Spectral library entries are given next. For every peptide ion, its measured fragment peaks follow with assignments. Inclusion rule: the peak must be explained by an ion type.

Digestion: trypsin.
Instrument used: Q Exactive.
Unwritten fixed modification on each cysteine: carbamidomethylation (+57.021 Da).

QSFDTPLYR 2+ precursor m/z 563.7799
120.081; 999 "imm F"
136.076; 71 "imm Y"
158.092; 49 "y1-NH3+"
175.119; 278 "y1+"
183.149; 40 "internal-PL-CO"
188.103; 103 "a2+"
189.087; 79 "internal-DT-CO"
198.087; 307 "b2-H2O+"
199.071; 76 "b2-NH3+"
207.113; 46 "internal-SF-CO"
211.144; 47 "internal-PL"
216.099; 74 "b2+"
217.081; 138 "internal-DT"
235.108; 42 "internal-SF"
263.103; 80 "internal-FD"
321.156; 56 "y2-NH3+"
338.182; 111 "y2+"
345.156; 46 "b3-H2O+"
346.141; 52 "b3-NH3+"
364.152; 18 "internal-FDT"
374.207; 15 "internal-PLY"
451.267; 39 "y3+"
460.183; 99 "b4-H2O+"
531.295; 75 "y4-NH3+"
548.319; 517 "y4+"
632.347; 14 "y5-NH3+"
649.366; 354 "y5+"
746.384; 57 "y6-H2O+"
764.397; 188 "y6+"
911.462; 147 "y7+"
998.495; 61 "y8+"
Match probability: 99%

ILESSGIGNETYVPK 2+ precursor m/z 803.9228
129.102; 554 "y1-H2O+"
130.087; 141 "y1-NH3+"
136.076; 147 "imm Y"
147.113; 329 "y1+"
199.181; 996 "a2+"
226.155; 155 "y2-H2O+"
227.176; 633 "b2+"
228.134; 188 "internal-GIG"
240.134; 59 "internal-SGI-H2O"
244.166; 999 "y2+"
258.144; 88 "internal-SGI"
330.167; 74 "internal-LES"
342.177; 93 "internal-GIGN"
343.235; 144 "y3+"
345.178; 58 "internal-SSGI"
356.219; 98 "b3+"
506.301; 60 "y4+"
607.353; 62 "y5+"
907.452; 282 "y8+"
1020.542; 62 "y9+"
1077.571; 125 "y10+"
1164.585; 110 "y11+"
1251.621; 149 "y12+"
1380.668; 118 "y13+"
Match probability: 99%

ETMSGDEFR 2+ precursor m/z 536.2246
120.081; 93 "imm F"
158.094; 85 "y1-NH3+"
175.119; 454 "y1+"
203.103; 222 "a2+"
213.087; 362 "b2-H2O+"
231.098; 151 "b2+"
260.087; 58 "internal-SGD"
305.160; 75 "y2-NH3+"
322.187; 394 "y2+"
344.127; 103 "b3-H2O+"
433.220; 59 "y3-H2O+"
451.230; 311 "y3+"
566.259; 117 "y4+"
623.279; 531 "y5+"
692.299; 54 "y6-H2O+"
710.311; 999 "y6+"
841.353; 384 "y7+"
Match probability: 99%